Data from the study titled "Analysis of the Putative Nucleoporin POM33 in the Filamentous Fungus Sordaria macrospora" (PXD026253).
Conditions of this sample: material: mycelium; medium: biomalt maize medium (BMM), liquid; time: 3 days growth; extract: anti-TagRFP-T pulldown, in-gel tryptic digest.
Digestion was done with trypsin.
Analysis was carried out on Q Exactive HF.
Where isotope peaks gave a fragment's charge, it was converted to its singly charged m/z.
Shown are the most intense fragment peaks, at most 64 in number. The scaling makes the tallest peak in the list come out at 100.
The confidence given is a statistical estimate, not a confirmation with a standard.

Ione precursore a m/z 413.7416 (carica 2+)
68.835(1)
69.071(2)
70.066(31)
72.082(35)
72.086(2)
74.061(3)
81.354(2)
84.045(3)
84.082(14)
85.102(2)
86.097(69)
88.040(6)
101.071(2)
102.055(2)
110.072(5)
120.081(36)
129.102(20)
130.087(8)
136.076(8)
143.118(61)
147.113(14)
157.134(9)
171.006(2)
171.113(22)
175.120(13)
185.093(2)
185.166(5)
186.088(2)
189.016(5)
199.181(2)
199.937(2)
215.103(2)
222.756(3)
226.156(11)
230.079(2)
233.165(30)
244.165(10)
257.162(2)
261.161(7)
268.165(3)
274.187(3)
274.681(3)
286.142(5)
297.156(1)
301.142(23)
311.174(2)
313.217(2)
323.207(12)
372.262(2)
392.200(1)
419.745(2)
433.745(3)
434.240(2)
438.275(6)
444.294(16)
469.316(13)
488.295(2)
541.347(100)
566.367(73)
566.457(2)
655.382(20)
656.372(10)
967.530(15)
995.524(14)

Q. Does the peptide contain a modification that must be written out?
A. No, none to report.

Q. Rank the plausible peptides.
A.
1) AVDPGLVR 0.98

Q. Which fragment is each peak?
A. y1 (175.120), y2 (274.187), y4 (444.294), y5 (541.347), y6 (656.372), b2 (171.113), b3 (286.142), y2-NH3 (257.162), a2 (143.118), internal-VD (215.103), internal-PGL (268.165), Imm-P (70.066), Imm-V (72.082), Imm-L/I (86.097), Imm-D (88.040)

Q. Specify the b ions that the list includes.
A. b2 and b3.

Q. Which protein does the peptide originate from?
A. Band 7 domain-containing protein (SMACR_08263, A0A8S8ZQP6), residues 117 to 124.